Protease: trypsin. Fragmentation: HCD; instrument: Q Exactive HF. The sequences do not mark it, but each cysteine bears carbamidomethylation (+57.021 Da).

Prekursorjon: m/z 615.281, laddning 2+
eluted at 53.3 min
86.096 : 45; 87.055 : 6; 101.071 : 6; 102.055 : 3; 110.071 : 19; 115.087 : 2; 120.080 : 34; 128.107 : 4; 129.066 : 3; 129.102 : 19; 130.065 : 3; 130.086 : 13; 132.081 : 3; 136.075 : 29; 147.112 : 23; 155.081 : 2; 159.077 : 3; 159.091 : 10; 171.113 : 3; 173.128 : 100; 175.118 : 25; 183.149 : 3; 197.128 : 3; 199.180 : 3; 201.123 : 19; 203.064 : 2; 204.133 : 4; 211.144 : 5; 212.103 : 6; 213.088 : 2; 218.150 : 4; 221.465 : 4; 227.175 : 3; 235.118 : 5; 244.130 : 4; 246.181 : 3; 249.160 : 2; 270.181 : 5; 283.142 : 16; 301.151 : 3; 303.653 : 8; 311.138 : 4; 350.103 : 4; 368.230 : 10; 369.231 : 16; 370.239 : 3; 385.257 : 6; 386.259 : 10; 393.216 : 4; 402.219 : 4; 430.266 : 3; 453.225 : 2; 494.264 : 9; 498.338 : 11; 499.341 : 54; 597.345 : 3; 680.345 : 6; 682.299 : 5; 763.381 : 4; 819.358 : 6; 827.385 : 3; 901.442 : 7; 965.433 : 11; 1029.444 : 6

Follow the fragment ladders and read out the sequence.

Charge 2+ and m/z 615.281 put the neutral mass of the precursor at 1228.547 Da.

y series, C-terminal end first, starting from the mass of water plus a proton (19.018):
y1 147.112: +128.094 = K
y2 246.181: +99.069 = V
y3 393.216: +147.035 = M(+15.99)
y4 494.264: +101.048 = T
y5 680.345: +186.081 = W
y6 827.385: +147.040 = M(+15.99)
y8 1029.444: +202.059 = a gap that may be A + M, or D + S (this step gives no order)
From the final y ion to the full peptide (MH+): 200.11 = a gap that may be L/I + S, or T + V (this step gives no order)

These singly charged ions give only part of the sequence: <gap 200.11><gap 202.059>M(+15.99)WTM(+15.99)VK.

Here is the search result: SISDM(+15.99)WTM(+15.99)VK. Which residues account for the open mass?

200.11 = SI (calculated 200.116)
202.059 = SD (calculated 202.059)
Its calculated mass is 1228.547 Da, and the precursor gives 1228.547.

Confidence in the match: 99%
Fragment annotation: y1 (147.112); y2 (246.181); y3 (393.216); y4 (494.264); y5 (680.345); y6 (827.385); y8 (1029.444); b2 (201.123); y1-H2O (129.102); y1-NH3 (130.086); y4-CH4SO (430.266); y6-CH4SO (763.381); y8-CH4SO (965.433); a2 (173.128); int SDM(+15.99) (350.103); imm(L/I) (86.096); imm(W) (159.091)